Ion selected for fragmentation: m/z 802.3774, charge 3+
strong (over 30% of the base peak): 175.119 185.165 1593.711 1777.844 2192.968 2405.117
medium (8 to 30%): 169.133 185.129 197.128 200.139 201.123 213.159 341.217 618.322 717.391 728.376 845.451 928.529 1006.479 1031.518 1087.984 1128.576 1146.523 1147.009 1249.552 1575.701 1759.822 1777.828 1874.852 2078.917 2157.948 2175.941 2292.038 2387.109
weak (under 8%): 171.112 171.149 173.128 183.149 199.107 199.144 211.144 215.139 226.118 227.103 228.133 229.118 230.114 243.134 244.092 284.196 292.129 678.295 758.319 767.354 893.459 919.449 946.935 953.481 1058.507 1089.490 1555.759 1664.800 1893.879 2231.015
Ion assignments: 175.119 (y1 +R); 618.322 (y5); 717.391 (y6 +V); 845.451 (y7 +Q); 1031.518 (y8 +W); 1128.576 (y9 +P); 1555.759 (y13); 946.935 (y16^2 +D[+37.9469]AI); 2078.917 (y18 +GE); 2192.968 (y19 +N); 2292.038 (y20 +V); 1146.523 (y20^2); 213.159 (b2 +IV); 1874.852 (b17); 2231.015 (b20 +LQD); 2175.941 (y19-NH3); 1087.984 (y19-H2O^2); 185.165 (a2); 2405.117 (precursor); 173.128 (int SL-CO); 183.149 (int IP-CO); 185.129 (int AI); 200.139 (int QV-CO); 201.123 (int SL); 211.144 (int IP); 228.133 (int QV); 244.092 (int QD)
Candidate: IVNGEDAIPGSWPWQVSLQDR plus a calcium ion in place of two protons (+37.947 Da), site not determined (prob. 90%)
Organism: Mus musculus

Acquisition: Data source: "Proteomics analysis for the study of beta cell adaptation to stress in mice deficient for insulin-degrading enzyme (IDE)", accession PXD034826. Organism: Mus musculus. Sample details: strain: NOD; material: pancreatic islets. The protease here was trypsin. Run on timsTOF. Fragment m/z values are singly charged equivalents where a charge could be assigned, and as recorded otherwise.